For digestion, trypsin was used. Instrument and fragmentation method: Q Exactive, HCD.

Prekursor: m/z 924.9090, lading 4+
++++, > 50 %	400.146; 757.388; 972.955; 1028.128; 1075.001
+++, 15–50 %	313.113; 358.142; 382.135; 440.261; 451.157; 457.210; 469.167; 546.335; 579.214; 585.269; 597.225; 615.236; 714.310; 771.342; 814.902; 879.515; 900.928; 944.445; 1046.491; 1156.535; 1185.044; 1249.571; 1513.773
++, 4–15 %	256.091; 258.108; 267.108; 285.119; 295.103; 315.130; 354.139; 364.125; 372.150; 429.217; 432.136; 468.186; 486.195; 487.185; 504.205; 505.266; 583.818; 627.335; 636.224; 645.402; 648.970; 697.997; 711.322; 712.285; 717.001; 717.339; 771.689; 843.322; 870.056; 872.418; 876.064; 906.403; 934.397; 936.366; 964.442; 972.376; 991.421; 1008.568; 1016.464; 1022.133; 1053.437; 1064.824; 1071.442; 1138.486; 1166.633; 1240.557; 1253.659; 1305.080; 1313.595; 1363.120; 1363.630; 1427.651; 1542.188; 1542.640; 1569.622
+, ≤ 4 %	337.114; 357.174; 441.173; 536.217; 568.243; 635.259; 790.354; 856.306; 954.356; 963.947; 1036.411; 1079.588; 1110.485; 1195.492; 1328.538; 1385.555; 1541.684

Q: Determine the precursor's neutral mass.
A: Neutral mass = 4 × (m/z − 1.00728) = 3695.607 Da.

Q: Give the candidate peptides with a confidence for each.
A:
1) [-17.0265]-QGSGSSQPMEVQEGYGFGSGDDPYSSAEPHVSGVKR (very strong)

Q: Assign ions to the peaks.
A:
972.955  y19^2+
1028.128  y29^3+
1075.001  y21^2+
757.388  y14^2+
400.146  b5
382.135  b5-18
879.515  y8
900.928  y17^2+
313.113  b4
597.225  b7-18
469.167  b6-18
1046.491  y20^2+
944.445  y18^2+
1185.044  y23^2+
615.236  b7
440.261  y8^2+
358.142  int(PME)
457.210  int(PMEV)
714.310  int(PMEVQE)
585.269  int(PMEVQ)
1249.571  y24^2+
814.902  y15^2+
546.335  y5
1513.773  y14
1156.535  y22^2+
1071.442  b11
872.418  y16^2+
972.376  b10
1313.595  y25^2+
295.103  b4-18
285.119  a4
1363.630  y26^2+ M+1
372.150  a5
1542.188  y29^2+ M+1
717.339  y21^3+ M+1
697.997  y20^3+
258.108  int(QE)
627.335  y12^2+
1253.659  y12
648.970  y19^3+
1305.080  y25-17^2+
583.818  y11^2+
1166.633  y11
315.130  int(QEG)
843.322  b9
717.001  y21^3+
1008.568  y9
256.091  b3
505.266  y14^3+
876.064  y25^3+
964.442  y19-17^2+
712.285  b8
1427.651  y27^2+
645.402  y6
1240.557  y24-18^2+
1363.120  y26^2+
1053.437  b11-18
487.185  b6
1385.555  b14
954.356  b10-18
963.947  y19-18^2+
1328.538  b13
357.174  int(EVQ)
1541.684  y29^2+
1079.588  y10
790.354  y23^3+

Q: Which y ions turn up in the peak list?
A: y5, y6, y8, y9, y10, y11, y12, y14, y15, y16, y17, y18, y19, y20, y21, y22, y23, y24, y25, y26, y27 and y29.

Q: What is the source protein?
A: Transcription intermediary factor 1-beta (TRIM28, Q13263), residues 435 to 470.